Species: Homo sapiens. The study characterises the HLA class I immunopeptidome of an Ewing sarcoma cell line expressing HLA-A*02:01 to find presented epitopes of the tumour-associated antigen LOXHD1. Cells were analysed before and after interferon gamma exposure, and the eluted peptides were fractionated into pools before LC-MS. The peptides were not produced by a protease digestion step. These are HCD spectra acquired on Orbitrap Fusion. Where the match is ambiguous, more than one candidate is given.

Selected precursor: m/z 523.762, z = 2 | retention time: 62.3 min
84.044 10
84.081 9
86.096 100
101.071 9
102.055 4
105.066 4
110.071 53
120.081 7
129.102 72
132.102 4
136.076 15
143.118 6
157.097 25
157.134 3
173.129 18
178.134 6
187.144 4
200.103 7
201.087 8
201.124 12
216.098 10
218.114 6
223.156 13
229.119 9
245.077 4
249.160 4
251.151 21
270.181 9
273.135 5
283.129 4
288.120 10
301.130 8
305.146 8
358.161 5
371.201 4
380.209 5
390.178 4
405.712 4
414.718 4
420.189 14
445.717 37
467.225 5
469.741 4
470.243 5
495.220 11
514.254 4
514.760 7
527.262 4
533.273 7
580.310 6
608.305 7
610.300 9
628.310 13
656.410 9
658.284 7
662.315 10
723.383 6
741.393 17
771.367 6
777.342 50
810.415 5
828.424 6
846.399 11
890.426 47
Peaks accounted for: 84.044 E-H2O immonium | 86.096 L/I immonium | 102.055 y1-H2O | 110.071 H immonium | 129.102 a2 | 136.076 Y immonium | 157.097 b2 | 201.124 internal-ID-CO | 229.119 internal-ID | 245.077 internal-DE | 270.181 b3 | 273.135 internal-HY-CO | 283.129 y2 | 301.130 internal-HY | 358.161 internal-IDE | 420.189 y3 | 445.717 y7++ | 495.220 internal-DELH | 514.254 b5 | 514.760 precursor-H2O++ | 533.273 y4 | 662.315 y5 | 777.342 y6 | 890.426 y7
Rank 1: GVIDELHYT (prob. 0.99)
Mods: none
Molecular formula: C47H71N11O16
Share of listed intensity explained: 64%
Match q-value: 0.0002
Protein's organism: Homo sapiens
Residues whose order the peaks leave open: G1-V2, Y8-T9
Probable second peptide in the scan: HLFETISQA/2 at m/z 523.27, with 218.114 y2 | 251.151 b2 | 305.146 y3 | 527.262 b4 | 628.310 b5 | 741.393 b6 | 828.424 b7